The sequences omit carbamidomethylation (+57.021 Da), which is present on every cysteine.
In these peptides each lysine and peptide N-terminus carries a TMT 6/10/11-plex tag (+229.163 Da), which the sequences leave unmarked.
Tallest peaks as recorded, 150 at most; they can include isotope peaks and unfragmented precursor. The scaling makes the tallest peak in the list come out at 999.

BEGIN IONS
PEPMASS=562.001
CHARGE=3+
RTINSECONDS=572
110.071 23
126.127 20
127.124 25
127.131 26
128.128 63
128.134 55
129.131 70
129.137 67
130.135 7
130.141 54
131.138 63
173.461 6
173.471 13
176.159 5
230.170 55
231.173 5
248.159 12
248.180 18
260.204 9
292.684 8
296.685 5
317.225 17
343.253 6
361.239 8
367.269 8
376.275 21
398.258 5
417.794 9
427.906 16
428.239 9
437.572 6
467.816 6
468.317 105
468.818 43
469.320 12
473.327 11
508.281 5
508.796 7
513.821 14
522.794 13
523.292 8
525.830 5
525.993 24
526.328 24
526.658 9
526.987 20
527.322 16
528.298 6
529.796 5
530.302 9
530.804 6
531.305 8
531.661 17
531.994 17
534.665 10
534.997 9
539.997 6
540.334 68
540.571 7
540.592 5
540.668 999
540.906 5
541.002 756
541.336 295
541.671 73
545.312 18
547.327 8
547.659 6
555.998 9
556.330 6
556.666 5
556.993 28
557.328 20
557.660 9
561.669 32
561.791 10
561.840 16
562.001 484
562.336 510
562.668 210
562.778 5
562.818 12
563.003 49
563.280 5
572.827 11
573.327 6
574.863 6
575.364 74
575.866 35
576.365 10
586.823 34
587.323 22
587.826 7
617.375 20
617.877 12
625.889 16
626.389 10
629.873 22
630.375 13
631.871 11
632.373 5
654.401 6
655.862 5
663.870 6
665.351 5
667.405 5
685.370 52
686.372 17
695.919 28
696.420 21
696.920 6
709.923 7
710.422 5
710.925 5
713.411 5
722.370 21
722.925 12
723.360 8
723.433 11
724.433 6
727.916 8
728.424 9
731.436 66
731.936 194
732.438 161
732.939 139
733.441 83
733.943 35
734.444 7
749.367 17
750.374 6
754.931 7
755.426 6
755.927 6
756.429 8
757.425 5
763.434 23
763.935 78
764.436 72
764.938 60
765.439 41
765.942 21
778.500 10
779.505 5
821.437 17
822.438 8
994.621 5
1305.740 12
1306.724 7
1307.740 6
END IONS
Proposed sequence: GM[+15.9949]TVDTTKK
Probability: 90%
Formula: C64[13C]12H133N14[15N]3O22S
Share of listed intensity explained: 68%
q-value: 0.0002
Source protein: Glucanase (CTHT_0031000, G0S477)
Residues: 296-304
Order taken from the database: G1-M2
Peak identities:
m/z 126.13: tag reporter
m/z 127.12: tag reporter
m/z 127.13: tag reporter
m/z 128.13: tag reporter
m/z 128.13: tag reporter
m/z 129.13: tag reporter
m/z 129.14: tag reporter
m/z 130.14: tag reporter
m/z 130.14: tag reporter
m/z 131.14: tag reporter
m/z 230.17: intact tag
m/z 231.17: intact tag iso1
m/z 367.27: y2^2
m/z 376.28: y1
m/z 417.79: y3^2
m/z 468.32: y4^2
m/z 468.82: y4^2 iso1
m/z 469.32: y4^2 iso2
m/z 525.83: y5^2
m/z 540.67: prec-CH4SO^3
m/z 541.00: prec-CH4SO^3 iso1
m/z 541.34: prec-CH4SO^3 iso2
m/z 541.67: prec-CH4SO^3 iso3
m/z 556.00: prec-H2O^3
m/z 556.33: prec-H2O^3 iso1
m/z 556.67: prec-H2O^3 iso2
m/z 562.00: prec^3
m/z 562.34: prec^3 iso1
m/z 562.67: prec^3 iso2
m/z 563.00: prec^3 iso3
m/z 575.36: y6^2
m/z 575.87: y6^2 iso1
m/z 576.37: y6^2 iso2
m/z 617.38: y7-NH3^2
m/z 617.88: y7-NH3^2 iso1
m/z 625.89: y7^2
m/z 626.39: y7^2 iso1
m/z 685.37: b5-CH4SO
m/z 686.37: b5-CH4SO iso1
m/z 749.37: b5
m/z 750.37: b5 iso1

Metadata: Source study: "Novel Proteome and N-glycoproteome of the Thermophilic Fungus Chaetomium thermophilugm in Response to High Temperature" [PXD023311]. Species of origin: Thermochaetoides thermophila. The sample: strain: CGMCC 3.17990; material: mycelium; medium: CCM medium; time: 3 days growth; temperature: 30, 50 and 55 °C mixed in one TMT set; fraction: 14. The digest was prepared with trypsin. Instrument = Q Exactive Plus; fragmentation = HCD.